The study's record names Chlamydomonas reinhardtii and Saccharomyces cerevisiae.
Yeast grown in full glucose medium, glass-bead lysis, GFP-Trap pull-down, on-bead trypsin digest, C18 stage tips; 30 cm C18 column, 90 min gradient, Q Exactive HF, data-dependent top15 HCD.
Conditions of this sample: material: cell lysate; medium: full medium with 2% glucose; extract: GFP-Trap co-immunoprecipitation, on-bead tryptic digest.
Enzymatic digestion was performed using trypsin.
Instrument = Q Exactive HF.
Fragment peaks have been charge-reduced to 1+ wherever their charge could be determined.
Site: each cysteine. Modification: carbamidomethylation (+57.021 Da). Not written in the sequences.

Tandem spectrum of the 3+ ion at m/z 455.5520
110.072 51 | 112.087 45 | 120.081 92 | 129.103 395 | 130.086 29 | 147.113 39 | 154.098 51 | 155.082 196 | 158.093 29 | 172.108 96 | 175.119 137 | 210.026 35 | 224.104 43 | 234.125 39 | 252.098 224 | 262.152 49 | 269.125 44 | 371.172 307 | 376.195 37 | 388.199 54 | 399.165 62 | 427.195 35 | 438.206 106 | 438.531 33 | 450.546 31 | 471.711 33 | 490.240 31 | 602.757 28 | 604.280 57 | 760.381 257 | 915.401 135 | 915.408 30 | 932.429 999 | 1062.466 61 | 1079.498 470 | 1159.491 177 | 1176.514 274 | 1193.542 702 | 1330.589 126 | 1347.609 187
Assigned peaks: y8 932.429, y10 1193.542, y9 1079.498, y10-NH3 1176.514, y6 760.381, y1 175.119, y8-NH3 915.401, b7^2+ 438.206, b1 172.108, imm(F) 120.081, y9-NH3 1062.466, y5 604.280, y2 262.152, imm(R-NH3) 112.087, b2-NH3 269.125, y3 376.195, b4 490.240, y1-NH3 158.093
What it could be:
1) [+43.0058]-KNFGDRNNNSR - 90%
Elemental formula: C53H85N23O20
Precursor mass error: +0.0 ppm
Intensity explained: 62%
Backbone bonds with an ion: 10 of 10
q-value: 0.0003
Protein: Suppressor protein STM1 (STM1, P39015)
Residues: 220-230
Taxon: Saccharomyces cerevisiae
Order not fixed by the main ion series: none